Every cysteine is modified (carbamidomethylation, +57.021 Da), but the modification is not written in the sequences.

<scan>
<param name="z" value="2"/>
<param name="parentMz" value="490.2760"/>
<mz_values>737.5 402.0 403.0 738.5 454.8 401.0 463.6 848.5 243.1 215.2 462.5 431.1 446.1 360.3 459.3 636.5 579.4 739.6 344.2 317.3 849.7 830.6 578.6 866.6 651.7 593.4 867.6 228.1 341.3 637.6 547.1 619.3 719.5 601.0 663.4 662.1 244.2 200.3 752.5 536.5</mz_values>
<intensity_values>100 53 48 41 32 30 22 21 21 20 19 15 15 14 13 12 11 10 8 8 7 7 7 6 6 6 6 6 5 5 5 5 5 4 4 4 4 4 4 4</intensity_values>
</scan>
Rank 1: LETGYVGLK
Confidence in the match: likely
Other possibilities: IETGYVGLK (long shot)
Neutral mass: 978.537 Da
Explained peaks for the leading candidate:
mz,ion
317.3,y3
579.4,y5
636.5,y6
737.5,y7
866.6,y8
243.1,b2
344.2,b3
663.4,b6
719.5,y7-H2O
360.3,y7-H2O^2
848.5,y8-H2O
215.2,a2
637.6,y6 isotope
738.5,y7 isotope
849.7,y8-H2O isotope

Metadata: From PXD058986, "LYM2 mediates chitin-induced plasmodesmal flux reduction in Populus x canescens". Taxon: Populus tremula x Populus alba. Sample conditions: strain: INRA 717-1B4; material: leaf; extract: chitin bead affinity pull-down, SDS-PAGE gel slice in-gel tryptic digest. Protease: trypsin. The instrument used was LTQ Orbitrap Velos. The fragment scans are low resolution (about ±0.5 m/z).